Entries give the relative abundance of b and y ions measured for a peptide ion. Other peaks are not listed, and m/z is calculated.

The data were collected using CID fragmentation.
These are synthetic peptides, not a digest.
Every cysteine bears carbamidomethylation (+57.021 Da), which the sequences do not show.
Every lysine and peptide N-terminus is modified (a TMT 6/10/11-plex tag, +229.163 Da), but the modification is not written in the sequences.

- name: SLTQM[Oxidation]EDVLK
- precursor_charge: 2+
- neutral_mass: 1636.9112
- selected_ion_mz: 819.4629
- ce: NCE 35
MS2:
376.276   50.0 y1
489.360   25.0 y2
588.428   100.0 y3
703.455   25.0 y4
1050.497   50.0 b7
$$$$

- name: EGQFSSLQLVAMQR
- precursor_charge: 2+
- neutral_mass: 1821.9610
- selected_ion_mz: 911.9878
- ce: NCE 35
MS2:
303.178   8.0 y2
359.213   46.0 b1
416.234   35.0 b2
434.218   18.0 y3
479.779   1.0 y8²⁺
505.255   53.0 y4
544.293   100.0 b3
604.324   35.0 y5
691.361   66.0 b4
717.408   36.0 y6
732.885   3.0 y13²⁺
778.393   51.0 b5
845.466   50.0 y7
865.425   54.0 b6
958.550   32.0 y8
978.509   45.0 b7
1045.582   57.0 y9
1106.568   84.0 b8
1132.614   90.0 y10
1219.652   75.0 b9
1279.683   81.0 y11
1318.720   84.0 b10
1389.758   40.0 b11
1407.741   11.0 y12
1464.763   73.0 y13
1520.798   14.0 b12
1648.857   25.0 b13
$$$$

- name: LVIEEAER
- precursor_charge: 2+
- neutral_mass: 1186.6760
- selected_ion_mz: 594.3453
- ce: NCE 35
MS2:
175.119   15.0 y1
252.624   4.0 y4²⁺
304.162   3.0 y2
343.254   58.0 b1
375.199   69.0 y3
442.323   60.0 b2
504.241   61.0 y4
555.407   48.0 b3
633.284   18.0 y5
684.449   96.0 b4
746.368   49.0 y6
813.492   100.0 b5
845.436   80.0 y7
884.529   48.0 b6
1013.572   63.0 b7
$$$$